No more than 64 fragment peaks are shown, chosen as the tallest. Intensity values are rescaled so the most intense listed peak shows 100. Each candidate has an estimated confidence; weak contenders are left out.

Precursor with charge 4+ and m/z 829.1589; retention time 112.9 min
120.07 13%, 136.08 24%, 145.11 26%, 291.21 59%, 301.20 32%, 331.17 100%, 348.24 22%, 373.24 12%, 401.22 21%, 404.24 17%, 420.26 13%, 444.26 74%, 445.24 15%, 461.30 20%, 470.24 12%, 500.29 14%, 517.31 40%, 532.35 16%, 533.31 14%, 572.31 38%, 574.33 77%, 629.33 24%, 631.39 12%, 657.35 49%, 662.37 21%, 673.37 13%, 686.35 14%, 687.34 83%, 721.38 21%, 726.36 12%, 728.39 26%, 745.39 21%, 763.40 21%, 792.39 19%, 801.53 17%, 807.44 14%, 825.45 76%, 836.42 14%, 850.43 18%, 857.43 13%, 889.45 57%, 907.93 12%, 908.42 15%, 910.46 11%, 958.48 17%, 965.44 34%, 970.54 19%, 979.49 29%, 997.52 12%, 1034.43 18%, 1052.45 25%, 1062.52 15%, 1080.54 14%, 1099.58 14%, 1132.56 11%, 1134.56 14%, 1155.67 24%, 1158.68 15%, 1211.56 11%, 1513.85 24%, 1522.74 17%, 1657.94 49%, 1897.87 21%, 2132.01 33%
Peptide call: (+144.10)-ADIQDYNSTPK(+144.10)YETFSYLPAM(+15.99)GPEK(+144.10) (0.90)
Error: -4.9 ppm
Explained intensity: 47%
Cleavages seen: 11 of 24
Observed mass: 3312.606 Da
Ions assigned: 136.08 -> Y immonium; 145.11 -> intact tag; 291.21 -> y1; 331.17 -> b2; 420.26 -> y2; 444.26 -> b3; 445.24 -> int YLPA; 517.31 -> y3; 572.31 -> b4; 574.33 -> y4; 687.34 -> b5; 721.38 -> y5; 792.39 -> y6; 825.45 -> y7-CH4SO; 889.45 -> y7; 1897.87 -> b14-NH3; 2132.01 -> b16-NH3

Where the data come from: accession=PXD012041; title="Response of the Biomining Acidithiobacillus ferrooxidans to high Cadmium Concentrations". The biological source of the sample is Acidithiobacillus ferrooxidans ATCC 53993. The sample: strain: ATCC 53993; material: cells; itraq mix: control (114), adapted to 100 mM CdSO4 (115), 60 min shock in 75 mM CdSO4 (116). Enzymatic digestion was performed using trypsin. The instrument used was TripleTOF 5600.